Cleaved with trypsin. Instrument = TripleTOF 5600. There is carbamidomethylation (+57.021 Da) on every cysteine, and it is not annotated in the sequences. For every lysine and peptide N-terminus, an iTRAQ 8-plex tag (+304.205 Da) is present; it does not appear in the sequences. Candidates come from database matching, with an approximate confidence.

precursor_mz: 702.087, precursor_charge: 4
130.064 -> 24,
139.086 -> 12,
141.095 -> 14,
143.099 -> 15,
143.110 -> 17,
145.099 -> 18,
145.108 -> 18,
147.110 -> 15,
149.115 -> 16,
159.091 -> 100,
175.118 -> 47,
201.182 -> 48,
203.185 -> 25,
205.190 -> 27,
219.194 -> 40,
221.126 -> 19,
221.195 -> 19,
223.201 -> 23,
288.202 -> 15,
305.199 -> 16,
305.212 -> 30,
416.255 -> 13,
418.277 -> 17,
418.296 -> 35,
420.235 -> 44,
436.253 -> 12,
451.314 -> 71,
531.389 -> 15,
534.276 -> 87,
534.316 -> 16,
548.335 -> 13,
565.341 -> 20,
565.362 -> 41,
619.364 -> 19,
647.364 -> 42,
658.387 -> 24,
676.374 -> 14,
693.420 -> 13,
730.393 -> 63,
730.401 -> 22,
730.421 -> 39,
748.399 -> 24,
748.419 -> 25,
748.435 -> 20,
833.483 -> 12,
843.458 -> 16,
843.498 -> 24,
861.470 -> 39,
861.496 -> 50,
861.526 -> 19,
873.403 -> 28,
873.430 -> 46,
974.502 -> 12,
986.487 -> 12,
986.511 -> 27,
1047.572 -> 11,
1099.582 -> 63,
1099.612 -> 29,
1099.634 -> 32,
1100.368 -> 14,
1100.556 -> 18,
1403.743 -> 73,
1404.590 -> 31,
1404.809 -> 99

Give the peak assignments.
451.314 y(1), 565.362 y(2), 693.420 y(3), 420.235 b(1), 534.276 b(2), 647.364 b(3), 748.419 b(4), 861.496 b(5), 1047.572 b(6), 548.335 y(2)-NH3, 730.401 b(4)-H2O, 843.498 b(5)-H2O, 619.364 a(3), 159.091 imm(W), 305.212 intact tag

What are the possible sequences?
DNLTLWTSDM[Oxidation]QGDGEEQNK
ID confidence: near certain

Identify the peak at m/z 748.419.
m/z 748.419 is b(4): the first 4 residues (DNLT), charge 1+.